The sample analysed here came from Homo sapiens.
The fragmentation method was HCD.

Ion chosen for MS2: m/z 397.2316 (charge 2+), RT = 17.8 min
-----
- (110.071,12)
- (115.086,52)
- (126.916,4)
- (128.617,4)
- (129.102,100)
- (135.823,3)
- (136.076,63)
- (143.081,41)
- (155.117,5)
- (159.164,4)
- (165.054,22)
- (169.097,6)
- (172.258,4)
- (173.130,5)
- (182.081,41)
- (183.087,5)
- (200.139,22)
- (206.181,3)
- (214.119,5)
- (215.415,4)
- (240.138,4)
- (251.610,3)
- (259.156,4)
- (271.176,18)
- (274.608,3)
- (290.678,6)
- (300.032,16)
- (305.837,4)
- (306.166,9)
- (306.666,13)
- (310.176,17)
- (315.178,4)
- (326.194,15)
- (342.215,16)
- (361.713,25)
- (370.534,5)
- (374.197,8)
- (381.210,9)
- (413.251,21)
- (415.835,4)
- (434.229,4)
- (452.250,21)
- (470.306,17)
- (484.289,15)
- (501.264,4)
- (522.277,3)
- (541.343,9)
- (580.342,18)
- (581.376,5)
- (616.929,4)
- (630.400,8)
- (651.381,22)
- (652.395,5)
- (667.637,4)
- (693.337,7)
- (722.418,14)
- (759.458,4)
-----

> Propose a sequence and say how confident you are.
1. AAAKAAKY [very high]

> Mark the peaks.
y1+ +Y 182.081, y2+ +K 310.176, y3+ +A 381.210, y4+ +A 452.250, y5+ +K 580.342, y5++ 290.678, y6+ +A 651.381, y6++ 326.194, y7+ +A 722.418, y7++ 361.713, b2+ +AA 143.081, b3+ +A 214.119, b4+ +K 342.215, b5+ +A 413.251, b6+ +A 484.289, a2+ 115.086, int AK 200.139, int AAK 271.176, imm Y 136.076

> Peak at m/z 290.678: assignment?
The peak at m/z 290.678 is the ion y5++, which here means the last 5 residues (KAAKY), charge 2+.

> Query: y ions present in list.
y1, y2, y3, y4, y5, y6 and y7.

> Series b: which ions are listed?
b2, b3, b4, b5 and b6.

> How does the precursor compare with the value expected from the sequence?
Error -0.9 ppm vs. calculated m/z 397.2320.